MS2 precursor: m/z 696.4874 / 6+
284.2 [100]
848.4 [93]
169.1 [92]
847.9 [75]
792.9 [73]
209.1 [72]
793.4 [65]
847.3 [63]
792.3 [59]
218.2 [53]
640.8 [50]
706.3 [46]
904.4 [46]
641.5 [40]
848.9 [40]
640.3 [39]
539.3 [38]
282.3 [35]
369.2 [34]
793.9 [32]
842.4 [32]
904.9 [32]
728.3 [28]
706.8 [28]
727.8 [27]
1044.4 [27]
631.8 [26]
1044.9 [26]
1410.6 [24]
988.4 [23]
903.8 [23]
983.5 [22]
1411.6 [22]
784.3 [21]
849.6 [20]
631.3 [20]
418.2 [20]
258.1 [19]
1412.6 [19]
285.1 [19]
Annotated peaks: 218.2 [y2] | 418.2 [y4] | 983.5 [y8] | 727.8 [y12^2] | 792.3 [y13^2] | 209.1 [b2] | 369.2 [b3] | 640.8 [b11^2] | 1410.6 [b12] | 706.3 [b12^2] | 847.3 [b15^2] | 903.8 [b16^2] | 1044.9 [b19^2] | 784.3 [y21-18^3] | 631.3 [b11-18^2] | 988.4 [b18^2 or b27^3] | 1411.6 [b12+i]
Peptide call: AHC[Carbamidomethyl]LSEVEHDTMPADLPAIAADFVEDQEVC[Carbamidomethyl]KNYAEAK
Confidence: 0.90
Mods: carbamidomethylation on C3 and carbamidomethylation on C30; Formula: C178H273N47O63S3; Error: +1.0 ppm; Source protein: Albumin (Alb, P07724); Position in protein: 311-347

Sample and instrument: Species: Mus musculus. Proteolytic enzyme: trypsin. Low-resolution MS/MS; allow 0.5 m/z on fragment masses.